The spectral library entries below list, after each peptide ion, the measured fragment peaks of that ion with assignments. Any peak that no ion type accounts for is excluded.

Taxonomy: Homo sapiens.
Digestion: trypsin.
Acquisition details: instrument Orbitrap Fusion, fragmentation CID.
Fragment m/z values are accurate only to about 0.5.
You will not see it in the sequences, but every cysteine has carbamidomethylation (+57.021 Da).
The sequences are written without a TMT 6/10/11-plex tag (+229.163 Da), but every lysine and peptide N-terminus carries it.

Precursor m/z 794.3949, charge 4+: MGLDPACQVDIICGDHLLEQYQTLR
372.3 38 b5(2+) or y3-NH3
517.3 32 y4
646.3 97 b4
680.4 40 y5
808.4 29 y6
814.4 74 b6
815.4 47 b6 isotope
817.3 44 y13(2+)
873.5 57 y14(2+)
930.4 57 y15(2+)
987.5 100 y16(2+)
1101.5 74 y18(2+)
1119.9 52 b18(2+)
1181.4 36 y19(2+)
Chance of being right: 99%

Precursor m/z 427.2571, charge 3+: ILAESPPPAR
269.2 39 y5(2+)
312.8 16 y6(2+)
328.8 3 b4(2+)
363.3 3 b5-H2O(2+)
372.4 13 b5(2+)
411.9 12 b6-H2O(2+)
420.8 4 b6(2+)
421.4 100 p-H2O(3+)
440.3 16 y4
441.3 3 y4 isotope
527.3 4 b3
624.3 4 y6
656.4 17 b4
657.4 5 b4 isotope
725.5 5 b5-H2O
743.5 21 b5
744.6 5 b5 isotope
Chance of being right: 99%

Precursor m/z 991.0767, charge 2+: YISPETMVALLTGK
393.2 50 b1
506.3 50 b2
534.2 41 y3
593.3 100 b3
594.1 28 b3 isotope
647.3 32 y4
760.3 34 y5
831.6 62 y6
832.5 25 y6 isotope
920.6 39 b6
1051.7 26 b7
1150.5 45 b8
1151.6 28 b8 isotope
1162.9 22 y9
1221.6 39 b9
1222.6 35 b9 isotope
1335.0 33 b10
1388.9 86 y11
1475.8 65 y12
1476.8 73 y12 isotope
1588.9 36 y13
Chance of being right: 99%